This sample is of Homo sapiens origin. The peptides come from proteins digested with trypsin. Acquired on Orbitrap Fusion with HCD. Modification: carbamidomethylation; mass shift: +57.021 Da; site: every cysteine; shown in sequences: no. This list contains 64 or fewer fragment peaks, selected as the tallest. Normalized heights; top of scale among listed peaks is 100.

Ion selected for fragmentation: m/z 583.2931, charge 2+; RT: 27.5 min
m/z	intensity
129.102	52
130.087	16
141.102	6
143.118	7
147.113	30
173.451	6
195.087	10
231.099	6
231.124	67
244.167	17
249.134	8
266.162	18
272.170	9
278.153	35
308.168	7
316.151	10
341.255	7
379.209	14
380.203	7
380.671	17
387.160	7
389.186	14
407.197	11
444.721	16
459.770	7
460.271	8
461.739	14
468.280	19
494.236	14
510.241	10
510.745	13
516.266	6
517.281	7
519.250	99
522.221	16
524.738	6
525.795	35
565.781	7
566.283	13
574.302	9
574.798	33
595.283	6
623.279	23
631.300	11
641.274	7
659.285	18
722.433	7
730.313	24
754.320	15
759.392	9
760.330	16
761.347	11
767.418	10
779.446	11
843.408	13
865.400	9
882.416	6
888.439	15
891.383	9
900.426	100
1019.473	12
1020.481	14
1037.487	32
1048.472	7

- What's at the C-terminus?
  K (lysine).

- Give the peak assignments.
  147.113: y1 +K; 278.153: y2 +M; 407.197: y3 +E; 522.221: y4 +D; 659.285: y5 +H; 730.313: y6 +A; 843.408: y7 +L; 900.426: y8 +G; 1037.487: y9 +H; 519.250: y9^2; 266.162: b2 +KH; 759.392: b7; 380.203: b7^2; 888.439: b8 +E; 444.721: b8^2; 1019.473: b9 +M; 510.241: b9^2; 129.102: y1-18; 130.087: y1-17; 389.186: y3-18; 641.274: y5-18; 882.416: y8-18; 249.134: b2-17; 195.087: int HG; 379.209: int HGLA; 1020.481: b9 M+1

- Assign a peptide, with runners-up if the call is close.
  {"KHGLAHDEMK": "almost certain, 99%"}

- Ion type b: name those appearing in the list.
  b2, b7, b8 and b9.